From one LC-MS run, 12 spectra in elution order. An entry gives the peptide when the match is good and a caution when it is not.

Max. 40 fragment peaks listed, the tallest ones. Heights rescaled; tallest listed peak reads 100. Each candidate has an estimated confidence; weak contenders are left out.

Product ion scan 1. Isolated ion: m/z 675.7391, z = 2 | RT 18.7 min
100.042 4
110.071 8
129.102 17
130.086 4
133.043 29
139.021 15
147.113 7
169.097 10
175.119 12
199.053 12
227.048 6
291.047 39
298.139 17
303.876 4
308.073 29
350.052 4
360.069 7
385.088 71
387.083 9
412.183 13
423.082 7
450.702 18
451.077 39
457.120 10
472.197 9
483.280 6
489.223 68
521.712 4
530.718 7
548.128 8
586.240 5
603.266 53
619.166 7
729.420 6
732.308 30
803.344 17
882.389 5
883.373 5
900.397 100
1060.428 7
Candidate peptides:
#1 C(+39.99)M(+15.99)C(+57.02)PAENPGC(+57.02)R 90%
Identified fragments: 175.119 y1 | 489.223 y4 | 603.266 y5 | 732.308 y6 | 803.344 y7 | 900.397 y8 | 450.702 y8++ | 1060.428 y9 | 530.718 y9++ | 291.047 b2 | 451.077 b3 | 548.128 b4 | 619.166 b5 | 472.197 y4-NH3 | 586.240 y5-NH3 | 882.389 y8-H2O | 883.373 y8-NH3 | 521.712 y9-H2O++ | 227.048 b2-CH4SO | 423.082 a3 | 169.097 internal PA | 298.139 internal PAE | 308.073 internal M(+15.99)C(+57.02) | 412.183 internal PAEN | 133.043 Imm-C(cam)

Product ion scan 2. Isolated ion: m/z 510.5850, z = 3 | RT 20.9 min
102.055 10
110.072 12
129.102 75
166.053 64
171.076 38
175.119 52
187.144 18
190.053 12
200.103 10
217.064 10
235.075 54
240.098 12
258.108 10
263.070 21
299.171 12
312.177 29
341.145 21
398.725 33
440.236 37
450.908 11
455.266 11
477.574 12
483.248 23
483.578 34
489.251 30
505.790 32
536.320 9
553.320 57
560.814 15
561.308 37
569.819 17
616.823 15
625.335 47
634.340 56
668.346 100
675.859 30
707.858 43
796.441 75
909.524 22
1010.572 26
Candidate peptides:
#1 N(+0.98)M(+15.99)EQTIKDLQHR 99%
Identified fragments: 175.119 y1 | 312.177 y2 | 440.236 y3 | 553.320 y4 | 668.346 y5 | 796.441 y6 | 398.725 y6++ | 909.524 y7 | 455.266 y7++ | 1010.572 y8 | 505.790 y8++ | 569.819 y9++ | 634.340 y10++ | 707.858 y11++ | 263.070 b2 | 560.814 y9-H2O++ | 561.308 y9-NH3++ | 625.335 y10-H2O++ | 675.859 y11-CH4SO++ | 235.075 a2 | 489.251 p-CH4SO+++ | 240.098 internal EQ-H2O | 258.108 internal EQ | 102.055 Imm-E | 110.072 Imm-H

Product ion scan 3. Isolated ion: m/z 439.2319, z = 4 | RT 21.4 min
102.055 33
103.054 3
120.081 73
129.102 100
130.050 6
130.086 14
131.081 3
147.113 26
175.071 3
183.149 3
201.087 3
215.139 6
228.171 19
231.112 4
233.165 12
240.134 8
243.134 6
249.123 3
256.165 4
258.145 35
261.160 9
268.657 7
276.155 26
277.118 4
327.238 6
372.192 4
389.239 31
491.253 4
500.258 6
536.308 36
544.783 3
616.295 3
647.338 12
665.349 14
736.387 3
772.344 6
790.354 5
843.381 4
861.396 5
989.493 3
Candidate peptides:
#1 VKVGKEDSSSAEFLEK via the M+1 peak 99%
Identified fragments: 147.113 y1 | 276.155 y2 | 389.239 y3 | 536.308 y4 | 268.657 y4++ | 665.349 y5 | 736.387 y6 | 228.171 b2 | 327.238 b3 | 544.783 b11++ | 129.102 y1-H2O | 130.086 y1-NH3 | 258.145 y2-H2O | 647.338 y5-H2O | 500.258 b10-H2O++ | 175.071 internal SS | 201.087 internal AE | 215.139 internal LE-CO | 233.165 internal FL-CO | 243.134 internal LE | 249.123 internal EF-CO | 261.160 internal FL | 277.118 internal EF | 102.055 Imm-E | 120.081 Imm-F

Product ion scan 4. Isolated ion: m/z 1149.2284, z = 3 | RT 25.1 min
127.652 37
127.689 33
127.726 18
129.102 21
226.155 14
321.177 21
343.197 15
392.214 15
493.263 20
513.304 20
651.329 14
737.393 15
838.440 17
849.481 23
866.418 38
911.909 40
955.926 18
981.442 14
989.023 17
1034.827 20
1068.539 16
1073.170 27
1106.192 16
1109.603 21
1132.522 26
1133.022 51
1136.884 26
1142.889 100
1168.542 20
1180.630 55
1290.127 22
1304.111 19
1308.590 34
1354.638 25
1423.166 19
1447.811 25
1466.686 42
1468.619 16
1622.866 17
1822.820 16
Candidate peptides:
#1 KVDGISHTSALAPVASSPKEC(+57.02)PTEDSGASATASSK via the M+2 peak 90%
Identified fragments: 321.177 y3 | 392.214 y4 | 493.263 y5 | 651.329 y7 | 866.418 y10 | 981.442 y11 | 1308.590 y14 | 1468.619 y15 | 1822.820 y18 | 911.909 y18++ | 1132.522 y23++ | 343.197 b3 | 513.304 b5 | 737.393 b7 | 838.440 b8 | 1109.603 b11 | 1180.630 b12 | 1068.539 b21++ | 129.102 y1-H2O | 1142.889 p-NH3+++ | 226.155 internal PK | 1133.022 y23++ M+1

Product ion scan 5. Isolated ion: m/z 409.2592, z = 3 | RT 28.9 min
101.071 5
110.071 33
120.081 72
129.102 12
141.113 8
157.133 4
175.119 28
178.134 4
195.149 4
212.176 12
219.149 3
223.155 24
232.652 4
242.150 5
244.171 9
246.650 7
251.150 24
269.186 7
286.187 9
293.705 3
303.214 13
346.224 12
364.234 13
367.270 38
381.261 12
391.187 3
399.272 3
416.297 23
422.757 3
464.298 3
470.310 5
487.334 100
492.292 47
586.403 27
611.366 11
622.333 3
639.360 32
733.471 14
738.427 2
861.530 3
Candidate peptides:
#1 HILQFVAIKR via the M+1 peak 99%
Identified fragments: 175.119 y1 | 303.214 y2 | 416.297 y3 | 487.334 y4 | 244.171 y4++ | 586.403 y5 | 293.705 y5++ | 733.471 y6 | 861.530 y7 | 251.150 b2 | 364.234 b3 | 492.292 b4 | 246.650 b4++ | 639.360 b5 | 738.427 b6 | 286.187 y2-NH3 | 399.272 y3-NH3 | 470.310 y4-NH3 | 422.757 y7-NH3++ | 346.224 b3-H2O | 622.333 b5-NH3 | 223.155 a2 | 464.298 a4 | 611.366 a5 | 242.150 internal LQ | 101.071 Imm-Q | 110.071 Imm-H | 120.081 Imm-F

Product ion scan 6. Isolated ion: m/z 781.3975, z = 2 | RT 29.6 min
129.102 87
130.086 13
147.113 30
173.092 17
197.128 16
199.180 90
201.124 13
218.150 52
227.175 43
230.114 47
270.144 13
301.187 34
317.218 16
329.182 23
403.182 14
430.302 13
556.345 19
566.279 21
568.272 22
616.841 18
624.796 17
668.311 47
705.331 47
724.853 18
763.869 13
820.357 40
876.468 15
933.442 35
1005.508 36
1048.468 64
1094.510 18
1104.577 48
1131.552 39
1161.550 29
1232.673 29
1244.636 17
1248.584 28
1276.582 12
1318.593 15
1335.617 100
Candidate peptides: no peptide assigned

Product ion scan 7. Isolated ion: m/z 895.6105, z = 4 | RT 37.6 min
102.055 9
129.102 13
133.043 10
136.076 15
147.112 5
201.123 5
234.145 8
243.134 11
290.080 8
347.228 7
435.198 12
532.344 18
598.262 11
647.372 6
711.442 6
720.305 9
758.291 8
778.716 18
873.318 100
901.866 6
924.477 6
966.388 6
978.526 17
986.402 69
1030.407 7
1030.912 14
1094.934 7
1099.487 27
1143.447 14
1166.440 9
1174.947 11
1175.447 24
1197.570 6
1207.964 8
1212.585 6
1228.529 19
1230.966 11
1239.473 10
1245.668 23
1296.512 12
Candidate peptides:
#1 RYDYC(+57.02)DILEC(+57.02)EEEC(+57.02)M(+15.99)HC(+57.02)SGENYDGKISK via the M+3 peak 95%
Identified fragments: 147.112 y1 | 234.145 y2 | 347.228 y3 | 532.344 y5 | 647.372 y6 | 924.477 y8 | 1197.570 y11 | 1030.407 y17++ | 1094.934 y18++ | 1174.947 y19++ | 1239.473 y20++ | 435.198 b3 | 598.262 b4 | 758.291 b5 | 873.318 b6 | 986.402 b7 | 1099.487 b8 | 1228.529 b9 | 129.102 y1-H2O | 1166.440 y19-NH3++ | 201.123 internal IS | 243.134 internal LE | 290.080 internal EC(+57.02) | 102.055 Imm-E | 133.043 Imm-C(cam) | 136.076 Imm-Y | 1030.912 y17++ M+1 | 1175.447 y19++ M+1

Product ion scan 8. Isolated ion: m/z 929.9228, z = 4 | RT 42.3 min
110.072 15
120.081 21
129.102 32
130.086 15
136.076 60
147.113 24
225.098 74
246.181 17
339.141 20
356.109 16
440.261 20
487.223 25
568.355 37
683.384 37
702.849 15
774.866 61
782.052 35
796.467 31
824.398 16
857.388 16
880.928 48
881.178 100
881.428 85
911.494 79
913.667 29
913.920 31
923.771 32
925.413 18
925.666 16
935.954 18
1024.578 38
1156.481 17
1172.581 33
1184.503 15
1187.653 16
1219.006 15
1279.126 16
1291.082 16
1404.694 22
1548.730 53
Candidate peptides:
#1 SHNKQFDNYGEEFTM(+15.99)HDTIGC(+57.02)YLDIDKGHVK via the M+2 peak 98%
Identified fragments: 147.113 y1 | 246.181 y2 | 440.261 y4 | 568.355 y5 | 683.384 y6 | 796.467 y7 | 911.494 y8 | 1024.578 y9 | 1404.694 y12 | 702.849 y12++ | 935.954 y16++ | 1291.082 y22++ | 225.098 b2 | 339.141 b3 | 857.388 b7 | 1184.503 b20++ | 129.102 y1-H2O | 130.086 y1-NH3 | 110.072 Imm-H | 120.081 Imm-F | 136.076 Imm-Y

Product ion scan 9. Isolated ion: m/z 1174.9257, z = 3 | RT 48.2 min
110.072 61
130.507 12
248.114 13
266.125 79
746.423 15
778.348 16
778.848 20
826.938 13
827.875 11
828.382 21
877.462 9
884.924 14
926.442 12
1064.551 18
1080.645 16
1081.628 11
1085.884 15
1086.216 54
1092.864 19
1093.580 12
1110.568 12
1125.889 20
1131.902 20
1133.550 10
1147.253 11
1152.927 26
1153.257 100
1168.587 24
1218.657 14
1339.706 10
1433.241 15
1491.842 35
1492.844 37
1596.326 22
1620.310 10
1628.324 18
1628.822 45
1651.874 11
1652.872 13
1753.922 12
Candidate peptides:
#1 AGHPFM(+15.99)WNQHLGYVLTC(+57.02)PSN(+0.98)LGTGLRGGVHVK via the M+2 peak 30%
#2 AGHPFM(+15.99)WNQHLGYVLTC(+57.02)PSNLGTGLRGGVHVK via the M+3 peak 30%
#3 AGHPFM(+15.99)WN(+0.98)QHLGYVLTC(+57.02)PSNLGTGLRGGVHVK via the M+2 peak 10%
#4 AGHPFMW(+15.99)NQHLGYVLTC(+57.02)PSNLGTGLRGGVHVK via the M+3 peak 5%
Identified fragments under the best match: 1080.645 y11 | 1492.844 y15 | 1652.872 y16 | 826.938 y16++ | 1753.922 y17 | 877.462 y17++ | 1093.580 y21++ | 1218.657 y23++ | 1339.706 y25++ | 1628.324 y29++ | 1085.884 y29+++ | 266.125 b3 | 778.348 b13++ | 1596.326 y29-CH4SO++ | 248.114 b3-H2O | 926.442 b16-NH3++ | 1152.927 p-CH4SO+++ | 1168.587 p-NH3+++ | 110.072 Imm-H | 778.848 b13++ M+1 | 1086.216 y29+++ M+1 | 1153.257 p-CH4SO+++ M+1 | 1628.822 y29++ M+1

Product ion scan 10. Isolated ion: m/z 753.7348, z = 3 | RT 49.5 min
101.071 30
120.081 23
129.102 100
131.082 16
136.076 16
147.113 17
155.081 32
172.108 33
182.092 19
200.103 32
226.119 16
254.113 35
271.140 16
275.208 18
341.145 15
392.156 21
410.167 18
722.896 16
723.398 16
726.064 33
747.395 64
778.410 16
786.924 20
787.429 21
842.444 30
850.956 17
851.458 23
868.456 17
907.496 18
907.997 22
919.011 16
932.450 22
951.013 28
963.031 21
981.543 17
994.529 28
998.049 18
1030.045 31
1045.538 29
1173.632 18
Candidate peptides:
#1 QAASSLQQASLKLFEM(+15.99)AYKK via the M+1 peak 99%
Identified fragments: 147.113 y1 | 275.208 y2 | 932.450 y7 | 1045.538 y8 | 1173.632 y9 | 722.896 y12++ | 786.924 y13++ | 850.956 y14++ | 907.496 y15++ | 951.013 y16++ | 994.529 y17++ | 1030.045 y18++ | 200.103 b2 | 271.140 b3 | 129.102 y1-H2O | 868.456 y7-CH4SO | 981.543 y8-CH4SO | 778.410 y13-NH3++ | 842.444 y14-NH3++ | 919.011 y16-CH4SO++ | 998.049 y18-CH4SO++ | 182.092 b2-H2O | 254.113 b3-NH3 | 341.145 b4-NH3 | 101.071 a1 | 172.108 a2 | 747.395 p-H2O+++ | 120.081 Imm-F | 136.076 Imm-Y | 723.398 y12++ M+1 | 787.429 y13++ M+1 | 851.458 y14++ M+1 | 907.997 y15++ M+1

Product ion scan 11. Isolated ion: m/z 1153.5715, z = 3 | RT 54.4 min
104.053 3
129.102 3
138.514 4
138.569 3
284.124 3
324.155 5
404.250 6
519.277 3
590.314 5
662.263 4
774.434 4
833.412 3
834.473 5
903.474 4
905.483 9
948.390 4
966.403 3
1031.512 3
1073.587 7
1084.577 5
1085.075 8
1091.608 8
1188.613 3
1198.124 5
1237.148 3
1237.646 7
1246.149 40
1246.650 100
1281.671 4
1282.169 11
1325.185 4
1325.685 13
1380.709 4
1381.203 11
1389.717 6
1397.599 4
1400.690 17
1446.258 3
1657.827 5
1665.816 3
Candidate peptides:
#1 TSMC(+57.02)SIQSAPPEPATLKGTVPDDAVEALADSLGK via the M+2 peak 90%
Identified fragments: 404.250 y4 | 519.277 y5 | 590.314 y6 | 774.434 y8 | 903.474 y9 | 1073.587 y11 | 1188.613 y12 | 1400.690 y14 | 1657.827 y17 | 1084.577 y22++ | 1246.149 y25++ | 1281.671 y26++ | 1325.185 y27++ | 966.403 b9 | 129.102 y1-H2O | 1237.148 y25-H2O++ | 1237.646 y25-NH3++ | 1380.709 y28-NH3++ | 662.263 b6-H2O | 948.390 b9-H2O | 324.155 internal PPE | 104.053 Imm-M | 1085.075 y22++ M+1 | 1246.650 y25++ M+1 | 1282.169 y26++ M+1 | 1325.685 y27++ M+1 | 1381.203 y28-NH3++ M+1

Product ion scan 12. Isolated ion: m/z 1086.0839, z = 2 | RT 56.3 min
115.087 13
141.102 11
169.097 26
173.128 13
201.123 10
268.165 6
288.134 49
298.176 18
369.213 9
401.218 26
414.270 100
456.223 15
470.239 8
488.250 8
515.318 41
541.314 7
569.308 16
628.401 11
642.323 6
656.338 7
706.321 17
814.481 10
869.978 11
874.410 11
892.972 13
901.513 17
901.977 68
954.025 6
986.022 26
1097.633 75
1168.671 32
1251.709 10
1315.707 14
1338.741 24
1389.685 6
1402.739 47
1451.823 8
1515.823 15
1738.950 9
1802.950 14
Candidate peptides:
#1 SLPAPW(+3.99)LSM(+15.99)APVSWITPGLK 90%
Identified fragments: 414.270 y4 | 515.318 y5 | 628.401 y6 | 814.481 y7 | 901.513 y8 | 1097.633 y10 | 1168.671 y11 | 1315.707 y12 | 1402.739 y13 | 1515.823 y14 | 1802.950 y16 | 901.977 y16++ | 986.022 y18++ | 201.123 b2 | 298.176 b3 | 369.213 b4 | 656.338 b6 | 1251.709 y12-CH4SO | 1338.741 y13-CH4SO | 1451.823 y14-CH4SO | 1738.950 y16-CH4SO | 869.978 y16-CH4SO++ | 892.972 y16-H2O++ | 954.025 y18-CH4SO++ | 173.128 a2 | 141.102 internal PA-CO | 169.097 internal PA | 268.165 internal APV | 288.134 internal PW(+3.99) | 401.218 internal PW(+3.99)L | 456.223 internal PAPW(+3.99) | 470.239 internal PVSW | 488.250 internal PW(+3.99)LS | 569.308 internal PAPW(+3.99)L | 706.321 internal PW(+3.99)LSM(+15.99)A

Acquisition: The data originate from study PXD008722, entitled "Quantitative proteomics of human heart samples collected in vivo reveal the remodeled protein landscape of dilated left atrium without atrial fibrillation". Sample organism: Homo sapiens. Enzymatic digestion was performed using trypsin. MS/MS on Q Exactive, fragmentation by HCD.